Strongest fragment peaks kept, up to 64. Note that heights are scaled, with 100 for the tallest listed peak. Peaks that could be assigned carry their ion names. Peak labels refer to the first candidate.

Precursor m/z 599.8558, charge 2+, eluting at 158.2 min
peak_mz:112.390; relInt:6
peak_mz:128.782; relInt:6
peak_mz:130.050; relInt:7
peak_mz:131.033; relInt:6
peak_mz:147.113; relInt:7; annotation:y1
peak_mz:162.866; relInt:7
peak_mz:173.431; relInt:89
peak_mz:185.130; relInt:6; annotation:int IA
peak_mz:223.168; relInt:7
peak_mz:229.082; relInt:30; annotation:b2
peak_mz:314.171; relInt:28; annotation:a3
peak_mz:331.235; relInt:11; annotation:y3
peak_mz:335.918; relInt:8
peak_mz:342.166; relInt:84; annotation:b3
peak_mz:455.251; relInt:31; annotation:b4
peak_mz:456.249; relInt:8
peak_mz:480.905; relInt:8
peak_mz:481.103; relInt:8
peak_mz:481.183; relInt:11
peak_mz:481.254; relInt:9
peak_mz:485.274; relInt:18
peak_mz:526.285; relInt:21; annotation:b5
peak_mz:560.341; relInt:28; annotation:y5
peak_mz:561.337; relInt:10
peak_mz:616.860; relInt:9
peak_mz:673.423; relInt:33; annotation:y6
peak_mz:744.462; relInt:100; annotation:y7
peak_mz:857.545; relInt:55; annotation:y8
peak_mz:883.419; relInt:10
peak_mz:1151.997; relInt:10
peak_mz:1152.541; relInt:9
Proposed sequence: (fo)-AELIALTQALK (good)
Modifications: formylation on the N-terminus | Formula: C54H95N13O17 | Calculated mass: 1197.6969 Da | Explained intensity: 64% | Measured neutral mass: 1197.697 Da

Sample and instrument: Source species: Mus musculus. For digestion, trypsin was used. The experiment used Orbitrap Fusion as its mass spectrometer.